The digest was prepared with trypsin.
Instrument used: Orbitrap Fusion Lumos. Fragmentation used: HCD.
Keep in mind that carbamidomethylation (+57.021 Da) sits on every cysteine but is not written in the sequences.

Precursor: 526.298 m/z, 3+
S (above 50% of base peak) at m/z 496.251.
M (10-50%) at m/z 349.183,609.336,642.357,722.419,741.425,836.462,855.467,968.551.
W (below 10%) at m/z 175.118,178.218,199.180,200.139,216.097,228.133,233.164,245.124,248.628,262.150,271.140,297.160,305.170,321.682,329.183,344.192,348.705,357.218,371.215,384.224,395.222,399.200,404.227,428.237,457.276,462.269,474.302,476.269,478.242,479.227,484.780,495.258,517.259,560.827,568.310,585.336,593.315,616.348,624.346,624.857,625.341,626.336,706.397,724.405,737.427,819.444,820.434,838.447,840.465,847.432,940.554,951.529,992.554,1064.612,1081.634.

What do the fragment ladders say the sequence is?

The 3+ precursor ion, m/z 526.298, has neutral mass 1575.872 Da.

Here is the y series, read from the C-terminus and starting from water plus a proton (19.018):
y1 175.118: +156.100 = R
y2 262.150: +87.032 = S
y3 349.183: +87.033 = S
y4 496.251: +147.068 = F
y5 609.336: +113.085 = L/I
y6 722.419: +113.083 = L/I
y7 836.462: +114.043 = N
y ion 992.554: +156.092 = a gap that may be R, or G + V (this step gives no order)
MH+ exceeds the last y ion by 584.33, corresponding to an open gap

Here is the b series, read from the N-terminus and starting from a proton (1.007):
b ion 344.192: +343.185 = an open gap
b ion 457.276: +113.084 = L/I
b ion 585.336: +128.060 = Q
b ion 642.357: +57.021 = G
b ion 741.425: +99.068 = V
b ion 855.467: +114.042 = N
b ion 968.551: +113.084 = L/I
b ion 1081.634: +113.083 = L/I

So far the sequence reads <gap 343.185>LQGVNLLFSSR, with masses in place of the unread parts. Mass does not tell L from I, so L stands for either.

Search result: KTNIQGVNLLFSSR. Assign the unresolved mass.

343.185: KTN, 343.186 by calculation
The peptide's calculated mass is 1575.873 Da.

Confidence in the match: 99%
Fragment ions: 175.118 is y1, 200.139 is int. NI-CO, 216.097 is int. TN, 228.133 is int. NI, 245.124 is y2-NH3, 248.628 is y4^2, 262.150 is y2, 271.140 is int. GVN, 305.170 is y5^2, 321.682 is b6^2, 329.183 is int. TNI, 344.192 is b3, 349.183 is y3, 371.215 is b7^2, 384.224 is int. GVNL, 399.200 is int. QGVN, 428.237 is b8^2, 457.276 is b4, 476.269 is b9-NH3^2, 478.242 is y4-H2O, 479.227 is y4-NH3, 484.780 is b9^2, 496.251 is y4, 568.310 is b5-NH3, 585.336 is b5, 609.336 is y5, 624.346 is b6-H2O, 642.357 is b6, 722.419 is y6, 741.425 is b7, 836.462 is y7, 838.447 is b8-NH3, 855.467 is b8, 940.554 is a9, 951.529 is b9-NH3, 968.551 is b9, 992.554 is y9, 1064.612 is b10-NH3, 1081.634 is b10